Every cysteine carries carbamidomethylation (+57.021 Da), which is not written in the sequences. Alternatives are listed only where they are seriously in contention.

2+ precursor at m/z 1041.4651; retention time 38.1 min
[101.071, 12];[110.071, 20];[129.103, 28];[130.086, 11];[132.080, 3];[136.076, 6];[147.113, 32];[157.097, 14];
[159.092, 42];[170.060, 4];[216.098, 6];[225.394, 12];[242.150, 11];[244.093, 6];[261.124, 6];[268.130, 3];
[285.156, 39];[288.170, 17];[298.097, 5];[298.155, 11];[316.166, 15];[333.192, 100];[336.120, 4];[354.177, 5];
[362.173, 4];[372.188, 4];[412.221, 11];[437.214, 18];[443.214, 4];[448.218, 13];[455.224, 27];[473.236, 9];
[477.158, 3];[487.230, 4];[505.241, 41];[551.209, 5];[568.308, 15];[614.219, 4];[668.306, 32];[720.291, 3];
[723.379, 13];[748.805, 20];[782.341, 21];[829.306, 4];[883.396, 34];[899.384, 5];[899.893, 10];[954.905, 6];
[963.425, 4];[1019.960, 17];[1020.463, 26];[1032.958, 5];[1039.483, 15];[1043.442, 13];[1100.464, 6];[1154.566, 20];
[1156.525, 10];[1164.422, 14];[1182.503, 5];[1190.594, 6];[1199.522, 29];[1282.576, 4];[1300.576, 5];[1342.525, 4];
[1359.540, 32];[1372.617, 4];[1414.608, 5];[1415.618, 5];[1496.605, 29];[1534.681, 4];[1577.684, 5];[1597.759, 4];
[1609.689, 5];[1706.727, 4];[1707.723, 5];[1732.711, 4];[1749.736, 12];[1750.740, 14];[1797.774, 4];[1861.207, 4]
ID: (carb)-IQSTLHCCGVTNYGDWK
Certainty: 0.85
Modified residues: carbamylation on the N-terminus | Theoretical neutral mass: 2080.9095 Da | Mass error: +3.0 ppm | Cleavages seen: 15 of 16 | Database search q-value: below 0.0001 | Protein: Tetraspanin-6 (Tspan6, O70401) | Protein positions: 147-163 | Observed mass: 2080.916 Da | Order taken from the database: none
Fragment matches: imm(Q) (101.071), imm(H) (110.071), a1 (129.103), y1-NH3 (130.086), imm(Y) (136.076), y1 (147.113), b1 (157.097), imm(W) (159.092), internal-QS (216.098), b2-NH3 (268.130), b2 (285.156), internal-HC (298.097), y2-NH3 (316.166), y2 (333.192), internal-YGD (336.120), b3-H2O (354.177), b3 (372.188), y3 (448.218), b4-H2O (455.224), b4 (473.236), internal-CCGV (477.158), y4-H2O (487.230), y4 (505.241), b5-H2O (568.308), y5 (668.306), b6 (723.379), y12++ (748.805), y6 (782.341), y15++ (899.384), y16-NH3++ (954.905), y16++ (963.425), precursor-NH3++ (1032.958), y9 (1039.483), b8 (1043.442), b9 (1100.464), b10-NH3 (1182.503), b10 (1199.522), b11-H2O (1282.576), b11 (1300.576), y11-NH3 (1342.525), y11 (1359.540), b12 (1414.608), b12 isotope (1415.618), y12 (1496.605), b13 (1577.684), y13 (1609.689), b15-NH3 (1732.711), b15 (1749.736), b15 isotope (1750.740), y15 (1797.774)

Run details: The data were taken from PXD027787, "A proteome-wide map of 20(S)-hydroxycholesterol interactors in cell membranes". The sample material stems from Mus musculus. Experimental condition: strain: NIH3T3; material: cell lysate; extract: biotinylated 20(S)-hydroxycholesterol probe pulldown. Peptides were generated by digestion with trypsin. Acquired with HCD fragmentation.